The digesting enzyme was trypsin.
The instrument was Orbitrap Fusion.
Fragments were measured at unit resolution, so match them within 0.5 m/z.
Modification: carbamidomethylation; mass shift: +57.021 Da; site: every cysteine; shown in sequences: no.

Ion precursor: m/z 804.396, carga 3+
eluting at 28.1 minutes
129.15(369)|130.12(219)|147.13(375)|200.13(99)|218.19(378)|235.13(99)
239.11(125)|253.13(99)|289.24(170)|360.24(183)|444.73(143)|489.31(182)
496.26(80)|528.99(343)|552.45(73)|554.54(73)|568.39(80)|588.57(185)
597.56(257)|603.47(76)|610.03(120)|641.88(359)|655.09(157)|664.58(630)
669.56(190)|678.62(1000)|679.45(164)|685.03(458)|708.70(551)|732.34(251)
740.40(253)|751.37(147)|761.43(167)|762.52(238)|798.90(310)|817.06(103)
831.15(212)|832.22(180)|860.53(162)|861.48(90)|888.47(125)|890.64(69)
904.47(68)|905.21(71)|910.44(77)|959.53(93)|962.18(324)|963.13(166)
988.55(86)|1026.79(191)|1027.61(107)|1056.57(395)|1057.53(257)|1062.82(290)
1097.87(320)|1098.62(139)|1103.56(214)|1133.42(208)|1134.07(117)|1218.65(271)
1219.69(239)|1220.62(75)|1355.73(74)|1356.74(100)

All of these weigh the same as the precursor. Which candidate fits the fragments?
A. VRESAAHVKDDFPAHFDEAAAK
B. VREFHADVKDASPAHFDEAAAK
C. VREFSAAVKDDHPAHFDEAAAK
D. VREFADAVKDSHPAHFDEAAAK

C, VREFSAAVKDDHPAHFDEAAAK.

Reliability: 0.99
Assigned peaks: 147.13 y1 | 218.19 y2 | 289.24 y3 | 360.24 y4 | 489.31 y5 | 751.37 y7 | 888.47 y8 | 444.73 y8^2+ | 959.53 y9 | 1056.57 y10 | 528.99 y10^2+ | 597.56 y11^2+ | 655.09 y12^2+ | 761.43 b7 | 860.53 b8 | 988.55 b9 | 1103.56 b10 | 552.45 b10^2+ | 1218.65 b11 | 610.03 b11^2+ | 1355.73 b12 | 678.62 b12^2+ | 762.52 b14^2+ | 831.15 b15^2+ | 554.54 b15^3+ | 904.47 b16^2+ | 603.47 b16^3+ | 962.18 b17^2+ | 641.88 b17^3+ | 1026.79 b18^2+ | 685.03 b18^3+ | 708.70 b19^3+ | 1097.87 b20^2+ | 732.34 b20^3+ | 1133.42 b21^2+ | 200.13 y2-H2O | 817.06 y15-H2O^2+ | 239.11 b2-NH3 | 669.56 b12-H2O^2+ | 1057.53 y10 isotope | 1219.69 b11 isotope